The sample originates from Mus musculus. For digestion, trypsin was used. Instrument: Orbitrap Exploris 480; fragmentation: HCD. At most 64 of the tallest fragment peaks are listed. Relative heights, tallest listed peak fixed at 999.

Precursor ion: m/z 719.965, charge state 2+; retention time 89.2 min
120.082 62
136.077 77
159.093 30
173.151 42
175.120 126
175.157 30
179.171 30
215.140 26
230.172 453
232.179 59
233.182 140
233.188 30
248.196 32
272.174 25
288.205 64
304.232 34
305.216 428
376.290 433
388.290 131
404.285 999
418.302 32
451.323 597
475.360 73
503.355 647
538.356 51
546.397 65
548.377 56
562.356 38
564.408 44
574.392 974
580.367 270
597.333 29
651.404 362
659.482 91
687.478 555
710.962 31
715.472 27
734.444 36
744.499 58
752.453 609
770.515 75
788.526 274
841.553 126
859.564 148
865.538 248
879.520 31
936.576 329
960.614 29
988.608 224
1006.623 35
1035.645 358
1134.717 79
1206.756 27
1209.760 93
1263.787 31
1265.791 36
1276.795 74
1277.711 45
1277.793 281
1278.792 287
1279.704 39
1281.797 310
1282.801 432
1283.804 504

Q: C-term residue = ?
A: Lysine [K].

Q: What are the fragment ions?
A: 451.323 is y(1)+ +K[TMTpro] | 580.367 is y(2)+ +E | 651.404 is y(3)+ +A | 752.453 is y(4)+ +T | 865.538 is y(5)+ +I | 936.576 is y(6)+ +A | 1035.645 is y(7)+ +V | 404.285 is b(1)+ +[TMTpro]-V | 503.355 is b(2)+ +V | 574.392 is b(3)+ +A | 687.478 is b(4)+ +I | 788.526 is b(5)+ +T | 859.564 is b(6)+ +A | 988.608 is b(7)+ +E | 562.356 is y(2)-H2O+ | 734.444 is y(4)-H2O+ | 770.515 is b(5)-H2O+ | 841.553 is b(6)-H2O+ | 376.290 is a(1)+ | 475.360 is a(2)+ | 546.397 is a(3)+ | 659.482 is a(4)+ | 960.614 is a(7)+ | 710.962 is parent-H2O++ | 215.140 is int(IT) | 305.216 is cleaved tag

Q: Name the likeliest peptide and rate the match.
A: [TMTpro]-VVAITAEK[TMTpro] (prob. 0.99)

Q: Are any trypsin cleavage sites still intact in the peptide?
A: The peptide contains none.

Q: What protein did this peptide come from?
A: Serine/threonine-protein phosphatase CPPED1 (Cpped1, Q8BFS6), residues 279 to 286.

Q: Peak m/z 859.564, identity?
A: m/z 859.564 represents b(6)+, namely the first 6 residues (VVAITA), charge 1+.

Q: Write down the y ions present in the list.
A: y1, y2, y3, y4, y5, y6 and y7.